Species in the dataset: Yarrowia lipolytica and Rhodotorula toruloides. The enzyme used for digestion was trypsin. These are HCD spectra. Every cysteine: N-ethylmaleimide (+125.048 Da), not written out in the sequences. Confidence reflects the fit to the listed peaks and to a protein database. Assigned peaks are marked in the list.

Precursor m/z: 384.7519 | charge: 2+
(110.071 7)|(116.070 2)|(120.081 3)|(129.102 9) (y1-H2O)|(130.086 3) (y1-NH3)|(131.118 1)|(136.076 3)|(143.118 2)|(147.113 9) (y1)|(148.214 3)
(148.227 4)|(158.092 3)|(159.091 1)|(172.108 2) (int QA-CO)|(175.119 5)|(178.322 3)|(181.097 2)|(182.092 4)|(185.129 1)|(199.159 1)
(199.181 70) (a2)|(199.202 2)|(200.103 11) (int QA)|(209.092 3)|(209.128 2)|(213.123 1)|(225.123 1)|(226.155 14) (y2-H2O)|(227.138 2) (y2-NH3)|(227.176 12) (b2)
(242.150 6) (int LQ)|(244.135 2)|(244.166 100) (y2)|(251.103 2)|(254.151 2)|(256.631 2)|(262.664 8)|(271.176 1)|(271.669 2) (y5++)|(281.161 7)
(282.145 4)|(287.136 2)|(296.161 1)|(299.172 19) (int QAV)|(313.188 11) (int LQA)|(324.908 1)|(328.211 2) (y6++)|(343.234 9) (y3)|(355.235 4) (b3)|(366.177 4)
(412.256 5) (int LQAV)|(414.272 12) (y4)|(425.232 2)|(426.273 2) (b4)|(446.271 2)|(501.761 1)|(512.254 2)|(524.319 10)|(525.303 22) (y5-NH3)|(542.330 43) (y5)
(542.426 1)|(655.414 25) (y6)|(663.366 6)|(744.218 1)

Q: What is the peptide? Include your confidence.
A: LLQAVPK (confidence 0.99)

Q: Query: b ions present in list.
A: b2, b3 and b4.

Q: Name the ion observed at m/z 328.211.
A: What appears at m/z 328.211 is y6++, namely the last 6 residues (LQAVPK), charge 2+.